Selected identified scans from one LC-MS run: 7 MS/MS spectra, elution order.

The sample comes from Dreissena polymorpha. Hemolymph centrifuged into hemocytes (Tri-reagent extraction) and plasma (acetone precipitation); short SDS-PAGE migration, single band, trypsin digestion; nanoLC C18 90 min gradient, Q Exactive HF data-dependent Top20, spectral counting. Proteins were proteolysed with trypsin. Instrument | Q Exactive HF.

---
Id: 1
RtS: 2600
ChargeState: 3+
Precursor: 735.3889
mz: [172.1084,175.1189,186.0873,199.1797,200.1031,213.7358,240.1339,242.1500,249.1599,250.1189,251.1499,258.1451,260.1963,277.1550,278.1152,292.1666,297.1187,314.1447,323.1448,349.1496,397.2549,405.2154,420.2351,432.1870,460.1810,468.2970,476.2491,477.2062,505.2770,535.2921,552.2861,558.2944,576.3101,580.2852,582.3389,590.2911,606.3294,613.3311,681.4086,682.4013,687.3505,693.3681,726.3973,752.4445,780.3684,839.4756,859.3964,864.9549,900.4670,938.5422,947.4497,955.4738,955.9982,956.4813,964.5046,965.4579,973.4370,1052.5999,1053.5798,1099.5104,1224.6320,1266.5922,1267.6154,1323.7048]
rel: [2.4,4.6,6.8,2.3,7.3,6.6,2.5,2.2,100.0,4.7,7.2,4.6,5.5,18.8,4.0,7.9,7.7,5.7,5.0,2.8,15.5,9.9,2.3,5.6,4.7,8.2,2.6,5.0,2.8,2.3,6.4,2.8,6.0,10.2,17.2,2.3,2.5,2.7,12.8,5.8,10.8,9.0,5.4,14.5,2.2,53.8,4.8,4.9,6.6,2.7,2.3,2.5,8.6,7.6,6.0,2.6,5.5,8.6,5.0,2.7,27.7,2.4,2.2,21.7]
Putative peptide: YIQANYKVGDNVSAVNAHLK (0.99)
Identified fragments: 172.1084: int. QA-CO, 186.0873: int. AN, 200.1031: int. QA, 240.1339: int. VSA-H2O, 242.1500: int. IQ, 249.1599: a2, 250.1189: int. NY-CO, 251.1499: int. HL, 258.1451: int. VSA, 260.1963: y2, 277.1550: b2, 278.1152: int. NY, 292.1666: int. YK, 314.1447: int. QAN, 323.1448: int. NAH, 349.1496: int. ANY, 397.2549: y3, 405.2154: b3, 420.2351: y8++, 468.2970: y4, 476.2491: b4, 477.2062: int. QANY, 505.2770: int. NYKV, 582.3389: y5, 590.2911: b5, 681.4086: y6, 726.3973: y14++, 752.4445: y7, 839.4756: y8, 864.9549: y16++, 900.4670: y17++, 938.5422: y9, 955.9982: y18-NH3++, 964.5046: y18++, 1052.5999: y10, 1224.6320: y12, 1266.5922: b11, 1323.7048: y13

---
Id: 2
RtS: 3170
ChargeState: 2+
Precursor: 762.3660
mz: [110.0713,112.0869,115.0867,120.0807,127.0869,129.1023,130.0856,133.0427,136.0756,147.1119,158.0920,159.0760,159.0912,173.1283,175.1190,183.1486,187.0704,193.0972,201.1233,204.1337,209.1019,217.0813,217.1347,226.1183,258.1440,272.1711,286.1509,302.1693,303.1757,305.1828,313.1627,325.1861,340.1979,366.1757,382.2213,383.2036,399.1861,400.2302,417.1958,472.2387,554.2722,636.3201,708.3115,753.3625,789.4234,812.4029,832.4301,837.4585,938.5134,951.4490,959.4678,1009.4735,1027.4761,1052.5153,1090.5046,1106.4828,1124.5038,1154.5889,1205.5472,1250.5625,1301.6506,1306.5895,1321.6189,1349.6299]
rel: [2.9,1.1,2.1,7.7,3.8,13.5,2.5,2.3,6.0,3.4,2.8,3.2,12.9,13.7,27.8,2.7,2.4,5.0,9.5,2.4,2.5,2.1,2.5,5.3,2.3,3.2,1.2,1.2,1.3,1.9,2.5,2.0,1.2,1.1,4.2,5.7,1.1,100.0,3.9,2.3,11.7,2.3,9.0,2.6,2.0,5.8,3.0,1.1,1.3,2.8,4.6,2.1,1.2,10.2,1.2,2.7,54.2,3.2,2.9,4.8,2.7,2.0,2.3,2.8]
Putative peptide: SLTDMFSARDPQR (0.99)
Taxon: Dreissena polymorpha
Identified fragments: 112.0869: immonium R-NH3, 120.0807: immonium F, 158.0920: y1-NH3, 159.0760: int. SA, 173.1283: a2, 175.1190: y1, 201.1233: b2, 217.0813: int. TD, 226.1183: int. PQ, 286.1509: y2-NH3, 302.1693: b3, 303.1757: y2, 382.2213: y3-H2O, 383.2036: y3-NH3, 399.1861: b4-H2O, 400.2302: y3, 417.1958: b4, 554.2722: y9++, 753.3625: precursor-H2O++, 812.4029: y7-NH3, 959.4678: y8-NH3, 1009.4735: b9, 1090.5046: y9-NH3, 1106.4828: b10-H2O, 1124.5038: b10, 1205.5472: y10-NH3, 1306.5895: y11-NH3, 1321.6189: a12, 1349.6299: b12

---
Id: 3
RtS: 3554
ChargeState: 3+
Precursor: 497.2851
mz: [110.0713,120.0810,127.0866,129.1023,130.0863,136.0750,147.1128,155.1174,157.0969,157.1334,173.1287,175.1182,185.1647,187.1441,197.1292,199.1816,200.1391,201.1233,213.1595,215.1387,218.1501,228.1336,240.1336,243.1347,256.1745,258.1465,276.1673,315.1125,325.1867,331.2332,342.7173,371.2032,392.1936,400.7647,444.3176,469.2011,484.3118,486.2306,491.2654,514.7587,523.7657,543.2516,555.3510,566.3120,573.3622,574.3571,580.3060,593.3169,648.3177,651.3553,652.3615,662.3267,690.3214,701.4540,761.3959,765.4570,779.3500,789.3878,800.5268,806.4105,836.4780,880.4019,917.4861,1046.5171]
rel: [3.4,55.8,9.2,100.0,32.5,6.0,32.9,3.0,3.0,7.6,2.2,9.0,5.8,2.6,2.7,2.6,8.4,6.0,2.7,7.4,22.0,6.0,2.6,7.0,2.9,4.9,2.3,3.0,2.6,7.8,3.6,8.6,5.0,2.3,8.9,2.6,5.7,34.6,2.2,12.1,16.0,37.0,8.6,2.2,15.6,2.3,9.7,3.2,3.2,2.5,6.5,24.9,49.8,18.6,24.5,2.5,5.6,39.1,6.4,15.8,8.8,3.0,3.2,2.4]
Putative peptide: RVDDGFVKELLAK (0.99)
Taxon: Dreissena polymorpha
Identified fragments: 120.0810: b2-NH3++, 129.1023: y1-H2O, 130.0863: y1-NH3, 147.1128: y1, 200.1391: y2-H2O, 201.1233: y2-NH3, 215.1387: int. EL-CO, 218.1501: y2, 240.1336: int. KE-H2O, 243.1347: int. EL, 256.1745: b2, 258.1465: int. KE, 331.2332: y3, 342.7173: y6-NH3++, 371.2032: b3, 400.7647: y7++, 444.3176: y4, 469.2011: b4-NH3, 484.3118: int. KELL, 486.2306: b4, 514.7587: b9-H2O++, 523.7657: b9++, 543.2516: b5, 555.3510: y5-H2O, 573.3622: y5, 580.3060: b10++, 662.3267: a6, 690.3214: b6, 701.4540: y6, 761.3959: a7, 789.3878: b7, 800.5268: y7, 917.4861: b8, 1046.5171: b9

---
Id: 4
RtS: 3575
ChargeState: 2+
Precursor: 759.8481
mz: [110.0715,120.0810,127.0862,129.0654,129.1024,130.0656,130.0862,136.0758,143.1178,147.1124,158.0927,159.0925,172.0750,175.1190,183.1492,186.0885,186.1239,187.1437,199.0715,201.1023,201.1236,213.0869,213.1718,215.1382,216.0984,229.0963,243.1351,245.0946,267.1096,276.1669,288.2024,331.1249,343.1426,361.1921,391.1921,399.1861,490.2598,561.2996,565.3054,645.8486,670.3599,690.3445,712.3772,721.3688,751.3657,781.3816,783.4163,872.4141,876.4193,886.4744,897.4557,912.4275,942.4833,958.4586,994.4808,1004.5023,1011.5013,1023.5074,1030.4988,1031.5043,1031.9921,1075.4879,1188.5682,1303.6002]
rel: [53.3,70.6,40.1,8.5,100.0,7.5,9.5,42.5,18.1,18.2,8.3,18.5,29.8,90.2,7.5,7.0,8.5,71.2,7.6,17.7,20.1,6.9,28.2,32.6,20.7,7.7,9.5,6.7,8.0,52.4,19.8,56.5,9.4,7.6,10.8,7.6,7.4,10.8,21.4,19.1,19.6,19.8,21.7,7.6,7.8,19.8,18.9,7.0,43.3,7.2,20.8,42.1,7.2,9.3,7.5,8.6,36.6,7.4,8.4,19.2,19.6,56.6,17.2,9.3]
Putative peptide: TNDLYMYNIDTR (0.99)
Taxon: Dreissena polymorpha
Identified fragments: 136.0758: immonium Y, 158.0927: y1-NH3, 175.1190: y1, 199.0715: b2-NH3, 216.0984: b2, 276.1669: y2, 331.1249: b3, 391.1921: y3, 781.3816: y6, 912.4275: y7, 1075.4879: y8, 1188.5682: y9, 1303.6002: y10

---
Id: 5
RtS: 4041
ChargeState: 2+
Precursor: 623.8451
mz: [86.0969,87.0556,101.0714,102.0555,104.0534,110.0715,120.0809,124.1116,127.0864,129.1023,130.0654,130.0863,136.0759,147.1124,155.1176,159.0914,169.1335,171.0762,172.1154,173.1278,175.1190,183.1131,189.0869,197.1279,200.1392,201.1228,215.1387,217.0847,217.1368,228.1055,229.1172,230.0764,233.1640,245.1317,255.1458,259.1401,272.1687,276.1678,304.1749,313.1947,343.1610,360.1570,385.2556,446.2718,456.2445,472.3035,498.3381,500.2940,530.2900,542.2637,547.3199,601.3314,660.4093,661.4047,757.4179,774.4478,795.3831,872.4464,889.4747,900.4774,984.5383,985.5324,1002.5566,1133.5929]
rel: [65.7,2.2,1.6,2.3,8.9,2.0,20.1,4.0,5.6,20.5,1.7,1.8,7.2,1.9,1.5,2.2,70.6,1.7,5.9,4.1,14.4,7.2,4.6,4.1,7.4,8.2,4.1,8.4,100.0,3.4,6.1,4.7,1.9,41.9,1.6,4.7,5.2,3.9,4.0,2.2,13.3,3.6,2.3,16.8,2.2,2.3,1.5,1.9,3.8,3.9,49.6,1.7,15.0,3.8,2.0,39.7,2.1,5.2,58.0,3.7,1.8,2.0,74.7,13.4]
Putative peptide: IMIDNITGLTR (0.99)
Taxon: Dreissena polymorpha
Identified fragments: 86.0969: immonium L/I, 87.0556: immonium N, 104.0534: immonium M, 175.1190: y1, 197.1279: int. IT-H2O, 201.1228: int. ID-CO, 215.1387: int. IT, 217.1368: a2, 229.1172: int. ID, 230.0764: int. DN, 245.1317: b2, 259.1401: y2-NH3, 276.1678: y2, 343.1610: int. IDN, 360.1570: int. MID, 446.2718: y4, 456.2445: int. IDNI, 530.2900: y5-NH3, 547.3199: y5, 660.4093: y6, 757.4179: y7-NH3, 774.4478: y7, 872.4464: y8-NH3, 889.4747: y8, 984.5383: y9-H2O, 985.5324: y9-NH3, 1002.5566: y9, 1133.5929: y10

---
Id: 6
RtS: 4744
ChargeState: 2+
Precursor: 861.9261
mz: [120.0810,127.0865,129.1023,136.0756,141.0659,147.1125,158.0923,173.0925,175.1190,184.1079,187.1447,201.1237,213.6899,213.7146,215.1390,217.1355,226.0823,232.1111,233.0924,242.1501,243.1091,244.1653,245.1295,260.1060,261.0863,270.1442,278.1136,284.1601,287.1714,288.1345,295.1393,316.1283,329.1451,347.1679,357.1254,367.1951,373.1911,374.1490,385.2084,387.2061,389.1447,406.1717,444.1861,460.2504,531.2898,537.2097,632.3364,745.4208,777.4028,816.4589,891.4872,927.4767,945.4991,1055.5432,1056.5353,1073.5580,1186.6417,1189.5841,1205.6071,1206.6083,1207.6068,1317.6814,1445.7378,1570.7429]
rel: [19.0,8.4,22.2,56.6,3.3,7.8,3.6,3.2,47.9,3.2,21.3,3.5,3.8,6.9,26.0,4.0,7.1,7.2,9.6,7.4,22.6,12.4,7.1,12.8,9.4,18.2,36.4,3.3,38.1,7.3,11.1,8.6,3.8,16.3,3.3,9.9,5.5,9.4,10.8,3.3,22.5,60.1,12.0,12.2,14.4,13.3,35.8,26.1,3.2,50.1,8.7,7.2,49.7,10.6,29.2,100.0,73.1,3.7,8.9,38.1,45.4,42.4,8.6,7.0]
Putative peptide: YNQMIQEAITALGDR (0.99)
Taxon: Dreissena polymorpha
Identified fragments: 136.0756: immonium Y, 158.0923: y1-NH3, 173.0925: int. TA, 175.1190: y1, 187.1447: int. IT-CO, 215.1390: int. IT, 217.1355: int. MI-CO, 242.1501: int. IQ, 243.1091: int. NQ, 245.1295: int. MI, 260.1060: b2-H2O, 261.0863: b2-NH3, 278.1136: b2, 329.1451: int. QEA, 347.1679: y3, 373.1911: int. QMI, 374.1490: int. NQM, 389.1447: b3-NH3, 406.1717: b3, 460.2504: y4, 531.2898: y5, 537.2097: b4, 632.3364: y6, 745.4208: y7, 816.4589: y8, 945.4991: y9, 1055.5432: y10-H2O, 1056.5353: y10-NH3, 1073.5580: y10, 1186.6417: y11, 1317.6814: y12, 1445.7378: y13

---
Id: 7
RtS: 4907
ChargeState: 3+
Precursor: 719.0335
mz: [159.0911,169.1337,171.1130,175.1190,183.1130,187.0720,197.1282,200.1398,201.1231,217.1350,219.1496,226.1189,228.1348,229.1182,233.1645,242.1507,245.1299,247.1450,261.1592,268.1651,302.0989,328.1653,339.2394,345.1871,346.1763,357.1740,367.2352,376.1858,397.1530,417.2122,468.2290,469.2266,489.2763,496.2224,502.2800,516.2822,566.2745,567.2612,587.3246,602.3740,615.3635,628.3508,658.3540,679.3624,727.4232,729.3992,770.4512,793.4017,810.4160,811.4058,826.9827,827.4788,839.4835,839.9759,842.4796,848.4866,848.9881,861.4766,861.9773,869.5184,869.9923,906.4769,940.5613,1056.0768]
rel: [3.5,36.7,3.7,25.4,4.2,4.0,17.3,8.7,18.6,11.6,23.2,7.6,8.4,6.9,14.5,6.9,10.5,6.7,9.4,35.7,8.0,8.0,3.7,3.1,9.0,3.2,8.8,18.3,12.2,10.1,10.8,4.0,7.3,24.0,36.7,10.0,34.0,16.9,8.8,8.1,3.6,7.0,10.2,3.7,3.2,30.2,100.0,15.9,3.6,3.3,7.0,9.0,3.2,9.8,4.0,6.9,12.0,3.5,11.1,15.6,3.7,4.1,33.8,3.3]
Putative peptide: FVPFTAVAAANC[+57.0215]INIPFM[+15.9949]R (0.90)
Taxon: Dreissena polymorpha
Identified fragments: 175.1190: y1, 219.1496: a2, 247.1450: b2, 469.2266: y3, 502.2800: y4-CH4SO, 566.2745: y4, 615.3635: y5-CH4SO, 679.3624: y5, 793.4017: y6, 906.4769: y7